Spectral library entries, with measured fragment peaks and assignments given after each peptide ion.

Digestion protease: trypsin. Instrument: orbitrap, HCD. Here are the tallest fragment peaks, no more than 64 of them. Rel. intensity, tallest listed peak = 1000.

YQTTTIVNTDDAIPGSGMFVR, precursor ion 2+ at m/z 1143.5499
110.071 <94>
114.063 <67>
120.080 <133> Imm-F
126.415 <64>
129.101 <111>
136.075 <720> Imm-Y
147.112 <74>
159.091 <99>
169.097 <89>
175.119 <362> y1
181.097 <165>
185.091 <130>
187.144 <74> TI-28 internal
192.086 <65>
193.098 <85>
193.616 <68>
201.123 <77>
212.104 <75>
215.138 <161> TI internal
254.149 <99>
268.129 <91>
273.580 <74>
285.100 <89>
286.140 <185>
292.129 <497> b2
298.174 <82>
314.160 <73>
375.161 <102>
393.177 <127> b3
399.233 <70>
416.217 <69>
527.281 <560>
541.235 <104>
559.255 <116>
577.259 <113> b5-18
640.297 <87>
663.498 <66>
731.343 <73> y14-18^2
753.374 <97> y7
805.293 <64>
833.396 <171> y8-17
850.423 <1000> y8
963.510 <90> y9
1034.541 <349> y10
1149.572 <101> y11
1166.444 <91>
1172.785 <76>
1200.562 <98>
1264.598 <160> y12
1301.656 <84>
1317.455 <78>
1365.651 <164> y13
1366.637 <85>
1390.733 <261>
1429.685 <79>
1479.673 <454>
1506.713 <86>
1578.755 <542> y15
1681.117 <64>
1691.839 <115> y16
1715.747 <77>
1792.895 <114> y17
1893.847 <94>
1925.551 <63>
Estimated probability: 0.90

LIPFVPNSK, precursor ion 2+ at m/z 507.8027
110.072 <29>
120.081 <156> Imm-F
129.103 <91> y1-18
130.066 <13>
130.087 <30> y1-17
132.081 <10>
136.076 <50>
141.103 <12>
147.113 <66> y1
159.092 <44>
167.082 <14>
169.134 <10> VP-28 internal
170.061 <24>
175.120 <40>
184.109 <19> PN-28 internal
185.166 <10>
197.129 <18> VP internal
199.109 <14>
199.181 <422> a2
212.104 <107> PN internal
214.102 <23>
215.140 <11>
216.135 <26> y2-18
217.134 <349> PF-28 internal
219.150 <18> FV-28 internal
227.103 <11>
227.176 <60> b2
234.146 <128> y2
242.097 <22>
244.167 <51>
245.129 <398> PF internal
247.145 <11> FV internal
281.126 <11> PNS-18 internal
299.136 <92> PNS internal
311.173 <12> VPN internal
317.147 <32>
320.126 <13>
331.162 <28> y3-17
344.198 <99> PFV internal
348.189 <86> y3
355.182 <14>
359.155 <12>
394.720 <184> y7^2
398.205 <15> VPNS internal
410.205 <21>
427.232 <70> y4-18
428.214 <80> y4-17
441.252 <14> PFVP internal
444.294 <14>
445.242 <1000> y4
486.223 <25>
526.298 <26> y5-18
527.290 <11>
544.311 <276> y5
555.295 <14> PFVPN internal
585.292 <30>
691.381 <191> y6
698.375 <12>
788.434 <112> y7
1003.536 <12>
Estimated probability: 0.99

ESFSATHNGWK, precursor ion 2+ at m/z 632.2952
102.055 <120> a1
110.072 <137> Imm-H
120.081 <1000> Imm-F
126.056 <77>
129.103 <148> y1-18
130.087 <126> y1-17
136.076 <713>
147.113 <180> y1
159.092 <136> Imm-W
171.077 <121>
175.120 <61>
181.062 <34>
187.145 <202>
189.088 <219> a2
199.072 <178> b2-18
207.114 <527> SF-28 internal
215.140 <86>
217.084 <159> b2
235.109 <132> SF internal
235.145 <118>
239.115 <47> TH internal
248.162 <40>
252.111 <61> HN internal
286.177 <39>
299.141 <29>
300.136 <29>
309.131 <30> HNG internal
333.197 <32> y2
346.142 <65> b3-18
349.210 <46>
353.158 <32> THN internal
358.152 <30> NGW internal
390.215 <61> y3
397.183 <32> SATH internal
410.180 <31> THNG internal
415.163 <73>
420.249 <29>
433.173 <43> b4-18
450.722 <52> y8^2
481.220 <32>
487.234 <37> y4-17
504.259 <176> y4
511.228 <49>
525.264 <35>
535.275 <28>
568.254 <70>
616.311 <76>
624.293 <44> y5-17
641.318 <153> y5
726.336 <52>
742.369 <166> y6
751.350 <55>
754.327 <35>
813.405 <148> y7
857.419 <36>
866.378 <81>
882.427 <37> y8-18
883.414 <59> y8-17
900.438 <286> y8
1001.511 <32>
1029.443 <62>
1032.495 <35>
1047.506 <64> y9
1049.525 <38>
Estimated probability: 0.99

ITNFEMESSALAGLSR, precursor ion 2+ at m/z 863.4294
101.071 <83>
102.055 <82> Imm-E
110.072 <266>
120.081 <988> Imm-F
124.619 <62>
127.087 <78>
129.103 <255>
130.065 <84>
136.076 <831>
142.123 <62>
147.113 <76>
159.092 <222>
171.113 <72> GL internal
173.129 <84> LS-28 internal
175.091 <72>
175.120 <363> y1
183.150 <88>
185.165 <66>
186.124 <71>
187.145 <186> a2
197.129 <216> b2-18
199.109 <66>
201.124 <79> LS internal
212.104 <61>
213.088 <88>
215.140 <186> b2
216.099 <287> TN internal
217.098 <83>
223.109 <84>
233.166 <250>
234.125 <327> NF-28 internal
239.114 <58>
244.166 <57>
245.125 <75> y2-17
261.160 <125>
262.120 <225> NF internal
262.149 <72> y2
277.119 <169> FE internal
311.172 <337> b3-18
329.183 <214> b3
363.169 <137> TNF internal
391.162 <204> NFE internal
432.259 <181> y4
448.259 <88> a4
475.183 <71>
476.254 <65> b4
492.211 <86> TNFE internal
503.296 <197> y5
577.351 <61>
616.377 <162> y6
655.336 <341>
687.416 <156> y7
740.456 <62>
774.453 <274> y8
861.485 <806> y9
972.510 <86> y10-18
990.527 <702> y10
1103.555 <65> y11-18
1121.566 <1000> y11
1232.598 <84> y12-18
1250.608 <641> y12
1397.681 <331> y13
1511.722 <224> y14
1612.781 <67> y15
Estimated probability: 0.99